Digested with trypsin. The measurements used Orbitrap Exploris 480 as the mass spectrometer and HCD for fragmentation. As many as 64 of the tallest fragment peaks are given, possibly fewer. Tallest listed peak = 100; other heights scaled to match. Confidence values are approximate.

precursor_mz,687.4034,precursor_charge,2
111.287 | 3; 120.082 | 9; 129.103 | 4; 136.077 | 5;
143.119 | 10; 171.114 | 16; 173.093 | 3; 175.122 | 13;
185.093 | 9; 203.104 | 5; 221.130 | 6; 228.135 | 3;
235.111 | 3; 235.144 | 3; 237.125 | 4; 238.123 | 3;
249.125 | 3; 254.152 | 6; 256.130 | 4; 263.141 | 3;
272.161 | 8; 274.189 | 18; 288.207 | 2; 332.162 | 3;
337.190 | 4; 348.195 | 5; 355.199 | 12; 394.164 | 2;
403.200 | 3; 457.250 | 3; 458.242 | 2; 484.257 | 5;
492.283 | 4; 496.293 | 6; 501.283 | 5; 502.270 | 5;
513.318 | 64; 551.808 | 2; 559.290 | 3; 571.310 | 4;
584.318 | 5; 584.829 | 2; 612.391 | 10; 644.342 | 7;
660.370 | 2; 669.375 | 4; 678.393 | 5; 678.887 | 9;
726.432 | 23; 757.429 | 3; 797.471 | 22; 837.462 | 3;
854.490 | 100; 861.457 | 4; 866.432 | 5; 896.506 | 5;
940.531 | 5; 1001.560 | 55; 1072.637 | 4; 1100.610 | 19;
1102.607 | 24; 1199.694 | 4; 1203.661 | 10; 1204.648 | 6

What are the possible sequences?
1) YALLRLPSGEVR 99%

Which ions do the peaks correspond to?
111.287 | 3 ?; 120.082 | 9 ?; 129.103 | 4 ?; 136.077 | 5 immonium Y;
143.119 | 10 ?; 171.114 | 16 ?; 173.093 | 3 ?; 175.122 | 13 y1;
185.093 | 9 ?; 203.104 | 5 ?; 221.130 | 6 ?; 228.135 | 3 ?;
235.111 | 3 b2; 235.144 | 3 ?; 237.125 | 4 ?; 238.123 | 3 ?;
249.125 | 3 ?; 254.152 | 6 ?; 256.130 | 4 ?; 263.141 | 3 ?;
272.161 | 8 ?; 274.189 | 18 y2; 288.207 | 2 ?; 332.162 | 3 ?;
337.190 | 4 ?; 348.195 | 5 b3; 355.199 | 12 ?; 394.164 | 2 ?;
403.200 | 3 ?; 457.250 | 3 ?; 458.242 | 2 ?; 484.257 | 5 ?;
492.283 | 4 ?; 496.293 | 6 ?; 501.283 | 5 ?; 502.270 | 5 ?;
513.318 | 64 ?; 551.808 | 2 ?; 559.290 | 3 ?; 571.310 | 4 ?;
584.318 | 5 ?; 584.829 | 2 ?; 612.391 | 10 ?; 644.342 | 7 y6;
660.370 | 2 ?; 669.375 | 4 ?; 678.393 | 5 precursor-H2O++; 678.887 | 9 precursor-NH3++;
726.432 | 23 ?; 757.429 | 3 y7; 797.471 | 22 ?; 837.462 | 3 ?;
854.490 | 100 ?; 861.457 | 4 ?; 866.432 | 5 ?; 896.506 | 5 y8-NH3;
940.531 | 5 ?; 1001.560 | 55 ?; 1072.637 | 4 ?; 1100.610 | 19 b10;
1102.607 | 24 ?; 1199.694 | 4 b11; 1203.661 | 10 ?; 1204.648 | 6 ?
Probable co-eluting peptide: VATTFGANVPQLR, charge 2, m/z 687.38; its peaks: b2 171.114, b3 272.161, y2 288.207, y4 513.318, y5 612.391, y6 726.432, y7 797.471, y8 854.490, b9 861.457, y9 1001.560, y10 1102.607, y11 1203.661